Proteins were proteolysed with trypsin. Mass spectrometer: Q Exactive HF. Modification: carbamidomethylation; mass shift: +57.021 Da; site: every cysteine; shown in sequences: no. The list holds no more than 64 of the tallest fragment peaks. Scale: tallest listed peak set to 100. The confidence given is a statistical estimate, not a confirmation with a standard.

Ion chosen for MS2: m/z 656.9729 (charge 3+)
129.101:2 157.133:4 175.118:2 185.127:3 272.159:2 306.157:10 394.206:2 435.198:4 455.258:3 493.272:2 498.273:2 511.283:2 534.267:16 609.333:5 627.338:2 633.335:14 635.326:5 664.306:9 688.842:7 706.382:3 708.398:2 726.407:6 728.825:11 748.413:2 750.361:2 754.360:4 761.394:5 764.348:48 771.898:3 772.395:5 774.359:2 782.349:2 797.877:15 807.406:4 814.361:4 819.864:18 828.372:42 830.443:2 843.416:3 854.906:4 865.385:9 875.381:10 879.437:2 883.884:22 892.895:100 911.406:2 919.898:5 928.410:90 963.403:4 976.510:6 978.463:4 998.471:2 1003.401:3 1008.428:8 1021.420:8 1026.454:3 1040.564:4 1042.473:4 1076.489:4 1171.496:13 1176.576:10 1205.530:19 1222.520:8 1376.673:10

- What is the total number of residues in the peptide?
  It contains 16 residues.

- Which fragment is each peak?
  a2 157.133
y1 175.118
b2 185.127
y2 306.157
y3 435.198
y4 534.267
y5 633.335
y10^2+ 664.306
y11^2+ 728.825
y12^2+ 764.348
y13-NH3^2+ 819.864
y13^2+ 828.372
y14-H2O^2+ 883.884
y14^2+ 892.895
y15-NH3^2+ 919.898
y15^2+ 928.410
b9 1076.489
y9 1171.496
b10 1205.530

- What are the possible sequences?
  * LAEQAERYDEMVVEMR	high
Probable co-eluting peptide: SKPAAATVIEEEGDGDISMAEAESKEEVKEK/5 at m/z 656.31, with b5 455.258, b7 627.338, b8 726.407, y6 761.394, y12 1376.673